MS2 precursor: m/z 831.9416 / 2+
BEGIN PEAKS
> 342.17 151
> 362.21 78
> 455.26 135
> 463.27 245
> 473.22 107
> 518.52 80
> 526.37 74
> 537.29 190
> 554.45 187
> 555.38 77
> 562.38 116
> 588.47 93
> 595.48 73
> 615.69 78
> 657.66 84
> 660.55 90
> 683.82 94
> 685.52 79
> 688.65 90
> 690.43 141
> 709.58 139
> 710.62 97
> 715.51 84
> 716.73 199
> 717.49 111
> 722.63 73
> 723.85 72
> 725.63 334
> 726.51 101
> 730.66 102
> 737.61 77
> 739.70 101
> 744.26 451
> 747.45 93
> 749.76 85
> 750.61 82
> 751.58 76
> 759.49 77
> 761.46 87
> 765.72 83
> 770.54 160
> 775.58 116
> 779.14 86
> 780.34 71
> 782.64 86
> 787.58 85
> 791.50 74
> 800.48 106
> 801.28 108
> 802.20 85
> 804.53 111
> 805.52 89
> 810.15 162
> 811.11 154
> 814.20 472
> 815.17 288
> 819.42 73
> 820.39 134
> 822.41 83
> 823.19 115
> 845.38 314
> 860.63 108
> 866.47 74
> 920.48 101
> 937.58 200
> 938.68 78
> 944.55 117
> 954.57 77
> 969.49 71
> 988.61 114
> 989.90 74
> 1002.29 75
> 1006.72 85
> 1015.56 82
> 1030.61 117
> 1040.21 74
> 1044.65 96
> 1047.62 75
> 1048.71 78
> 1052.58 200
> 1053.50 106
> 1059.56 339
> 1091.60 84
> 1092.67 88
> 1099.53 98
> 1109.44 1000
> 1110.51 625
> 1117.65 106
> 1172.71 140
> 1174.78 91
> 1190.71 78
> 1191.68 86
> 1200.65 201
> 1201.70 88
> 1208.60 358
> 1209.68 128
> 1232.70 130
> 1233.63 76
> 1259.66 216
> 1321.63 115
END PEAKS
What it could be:
1) NVQIVGDDLFVTNTK (very strong, 99%)
Mods: none
Molecular formula: C73H119N19O25
Explained intensity: 37%
Bonds covered: 11 of 14
Precursor neutral mass: 1661.869 Da
Order not shown by the fragments: N1-V2, N13-K15
Peak labels: 1109.44 y10 | 1110.51 y10 isotope | 1208.60 y11 | 725.63 y13++ | 463.27 y4 | 1200.65 b11 | 1052.58 y9 | 937.58 y8 | 537.29 b5-NH3 | 554.45 b5 | 342.17 b3 | 455.26 b4 | 1209.68 y11 isotope | 562.38 y5 | 823.19 prec-H2O++ | 1321.63 y12 | 1053.50 y9 isotope | 920.48 y8-NH3 | 1201.70 b11 isotope | 1091.60 y10-H2O | 822.41 y7 | 1190.71 y11-H2O | 362.21 y3 | 938.68 y8 isotope | 954.57 b9 | 526.37 a5

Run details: The sample: organism: groundwater microbial community; material: filtered groundwater biomass; setting: high-CO2 cold-water geyser groundwater; extract: SDS protein extract, in-gel tryptic digest. Proteins were subjected to digestion with trypsin. Fragmentation was carried out by CID, with LTQ Orbitrap Elite as the instrument. The fragment scans are low resolution (about ±0.5 m/z).